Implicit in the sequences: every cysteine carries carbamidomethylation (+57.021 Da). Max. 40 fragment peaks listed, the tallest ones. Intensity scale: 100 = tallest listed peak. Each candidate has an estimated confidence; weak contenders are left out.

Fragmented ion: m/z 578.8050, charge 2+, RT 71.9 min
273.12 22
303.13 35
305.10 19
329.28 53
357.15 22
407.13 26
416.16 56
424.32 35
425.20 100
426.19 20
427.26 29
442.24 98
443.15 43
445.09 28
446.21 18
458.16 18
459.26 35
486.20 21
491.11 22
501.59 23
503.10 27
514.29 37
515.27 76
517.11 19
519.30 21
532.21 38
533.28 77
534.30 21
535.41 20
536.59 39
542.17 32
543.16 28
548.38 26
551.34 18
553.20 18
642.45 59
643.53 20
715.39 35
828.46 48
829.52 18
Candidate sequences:
1. [Acetyl]-MELVAELPGR (99%)
Elemental formula: C50H85N13O16S
Calculated mass: 1155.5958 Da
Bonds covered: 5 of 9
From protein: Uncharacterized protein (TCDM_13772, V5B4N0)
Neutral mass: 1155.595 Da
Residues whose order the peaks leave open: M1-E2, A5-E6, P8-R10
Fragment ions:
273.12 22 ?
303.13 35 b2+
305.10 19 ?
329.28 53 y3+
357.15 22 ?
407.13 26 ?
416.16 56 b3+
424.32 35 y4-H2O+
425.20 100 ?
426.19 20 ?
427.26 29 ?
442.24 98 y4+
443.15 43 ?
445.09 28 ?
446.21 18 ?
458.16 18 ?
459.26 35 ?
486.20 21 ?
491.11 22 ?
501.59 23 ?
503.10 27 ?
514.29 37 ?
515.27 76 b4+
517.11 19 ?
519.30 21 ?
532.21 38 ?
533.28 77 ?
534.30 21 ?
535.41 20 ?
536.59 39 ?
542.17 32 ?
543.16 28 ?
548.38 26 ?
551.34 18 ?
553.20 18 ?
642.45 59 y6+
643.53 20 y6+ M+1
715.39 35 b6+
828.46 48 b7+
829.52 18 b7+ M+1

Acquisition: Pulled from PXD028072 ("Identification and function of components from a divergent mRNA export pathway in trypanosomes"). Sample origin: Trypanosoma cruzi Dm28c. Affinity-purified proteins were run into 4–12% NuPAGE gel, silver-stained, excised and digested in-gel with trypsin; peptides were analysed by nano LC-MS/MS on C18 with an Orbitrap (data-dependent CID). Recorded for this sample: strain: Dm28c; genotype: wild type. The peptides come from proteins digested with trypsin. Which instrument? LTQ Orbitrap XL ETD. MS2 resolution: low (0.5 m/z tolerance).